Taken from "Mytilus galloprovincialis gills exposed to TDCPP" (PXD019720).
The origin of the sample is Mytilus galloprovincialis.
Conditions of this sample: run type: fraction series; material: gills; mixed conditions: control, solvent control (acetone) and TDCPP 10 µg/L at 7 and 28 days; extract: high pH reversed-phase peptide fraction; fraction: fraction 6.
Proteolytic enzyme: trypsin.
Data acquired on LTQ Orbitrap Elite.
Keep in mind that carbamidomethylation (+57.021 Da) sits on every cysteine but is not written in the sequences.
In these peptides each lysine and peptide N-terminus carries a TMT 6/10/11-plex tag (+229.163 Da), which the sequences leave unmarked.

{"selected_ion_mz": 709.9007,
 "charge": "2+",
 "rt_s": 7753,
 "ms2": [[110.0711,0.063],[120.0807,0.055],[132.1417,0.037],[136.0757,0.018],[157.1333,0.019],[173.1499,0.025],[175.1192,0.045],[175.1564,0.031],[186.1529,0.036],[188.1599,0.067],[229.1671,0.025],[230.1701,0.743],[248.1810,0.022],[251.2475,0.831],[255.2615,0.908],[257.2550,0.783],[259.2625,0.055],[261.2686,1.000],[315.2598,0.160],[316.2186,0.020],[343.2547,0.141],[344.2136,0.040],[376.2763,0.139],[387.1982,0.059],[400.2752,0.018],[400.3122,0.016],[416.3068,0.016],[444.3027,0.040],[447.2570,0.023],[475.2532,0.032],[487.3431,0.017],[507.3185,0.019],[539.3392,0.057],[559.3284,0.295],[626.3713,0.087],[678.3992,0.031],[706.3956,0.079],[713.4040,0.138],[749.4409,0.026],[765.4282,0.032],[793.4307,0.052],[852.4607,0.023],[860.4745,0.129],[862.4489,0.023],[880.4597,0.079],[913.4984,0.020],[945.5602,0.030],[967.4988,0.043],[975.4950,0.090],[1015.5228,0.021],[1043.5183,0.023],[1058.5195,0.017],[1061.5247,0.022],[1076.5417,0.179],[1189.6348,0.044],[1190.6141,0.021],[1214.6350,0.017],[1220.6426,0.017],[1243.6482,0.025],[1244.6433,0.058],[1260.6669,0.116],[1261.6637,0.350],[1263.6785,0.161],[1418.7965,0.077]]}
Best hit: ITDFSSYK (99%)
Modified residues: only the fixed ones
Calculated mass: 1417.7859 Da
Error: +0.7 ppm
Bond coverage: 7 of 7
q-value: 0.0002
Residues the ladder does not order: none
Explained peaks:
- 376.2763: y1
- 539.3392: y2
- 626.3713: y3
- 713.4040: y4
- 860.4745: y5
- 975.4950: y6
- 1076.5417: y7
- 343.2547: b1
- 444.3027: b2
- 559.3284: b3
- 706.3956: b4
- 793.4307: b5
- 880.4597: b6
- 1043.5183: b7
- 862.4489: b6-H2O
- 315.2598: a1
- 416.3068: a2
- 678.3992: a4
- 852.4607: a6
- 1418.7965: precursor
- 120.0807: immonium F
- 136.0757: immonium Y
- 230.1701: whole tag